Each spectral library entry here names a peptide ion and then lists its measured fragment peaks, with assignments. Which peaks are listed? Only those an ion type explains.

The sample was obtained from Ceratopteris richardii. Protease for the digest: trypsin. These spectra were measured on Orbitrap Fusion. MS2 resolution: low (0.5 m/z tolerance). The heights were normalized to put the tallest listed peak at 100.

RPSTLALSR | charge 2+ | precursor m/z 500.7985
    157.12 (7%) = y(1)-H2O
    175.02 (10%) = y(1)
    491.50 (100%) = precursor-H2O 2+
    555.35 (8%) = b(5)
    559.28 (7%) = y(5)
    626.32 (11%) = b(6)
    660.40 (6%) = y(6)
    739.41 (26%) = b(7)
    747.48 (13%) = y(7)
    826.32 (22%) = b(8)
    827.55 (27%) = y(8)-NH3
    844.44 (61%) = y(8)
    845.45 (35%) = y(8) iso1
Probability: 0.99

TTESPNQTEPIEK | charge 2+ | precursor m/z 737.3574
    332.04 (7%) = b(3)
    401.21 (14%) = b(4)-H2O
    519.14 (8%) = y(9)-H2O 2+
    528.35 (17%) = y(9) 2+
    571.79 (37%) = y(10) 2+
    615.21 (15%) = y(5)
    636.33 (100%) = y(11) 2+
    716.31 (14%) = y(6)
    728.46 (51%) = precursor-H2O 2+
    958.33 (9%) = y(8)
    970.30 (28%) = b(9)-H2O
    988.22 (16%) = b(9)
    1055.50 (77%) = y(9)
    1056.53 (22%) = y(9) iso1
    1142.47 (58%) = y(10)
    1143.49 (53%) = y(10) iso1
    1198.46 (15%) = b(11)
    1327.60 (9%) = b(12)
Probability: 0.99

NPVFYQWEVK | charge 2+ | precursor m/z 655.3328
    294.17 (33%) = b(3)-NH3
    375.13 (13%) = y(3)
    549.99 (18%) = y(8) 2+
    561.16 (38%) = y(4)
    598.53 (47%) = y(9) 2+
    646.15 (100%) = precursor-H2O 2+
    689.29 (23%) = y(5)
    690.29 (11%) = y(5) iso1
    852.39 (64%) = y(6)
    853.48 (25%) = y(6) iso1
    907.45 (13%) = a(7)
    999.44 (95%) = y(7)
    1000.35 (18%) = y(7) iso1
    1098.47 (39%) = y(8)
Probability: 0.99

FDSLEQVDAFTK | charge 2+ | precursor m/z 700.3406
    263.09 (11%) = b(2)
    395.20 (11%) = y(3)
    445.22 (17%) = b(4)-H2O
    446.26 (6%) = b(4)-H2O iso1
    466.12 (24%) = y(4)
    569.33 (18%) = y(10) 2+
    574.30 (11%) = b(5)-H2O
    581.24 (45%) = y(5)
    582.19 (9%) = y(5) iso1
    592.11 (20%) = b(5)
    626.85 (6%) = y(11) 2+
    680.27 (57%) = y(6)
    681.45 (18%) = y(6) iso1
    691.21 (71%) = precursor-H2O 2+
    808.40 (64%) = y(7)
    809.33 (33%) = y(7) iso1
    819.28 (24%) = b(7)
    934.30 (18%) = b(8)
    937.40 (100%) = y(8)
    938.37 (34%) = y(8) iso1
    987.37 (12%) = b(9)-H2O
    1005.44 (16%) = b(9)
    1050.42 (31%) = y(9)
    1051.54 (19%) = y(9) iso1
    1134.53 (7%) = b(10)-H2O
    1137.50 (45%) = y(10)
    1138.56 (37%) = y(10) iso1
    1152.42 (13%) = b(10)
    1252.67 (11%) = y(11)
    1253.60 (15%) = b(11)
    1254.43 (7%) = b(11) iso1
Probability: 0.99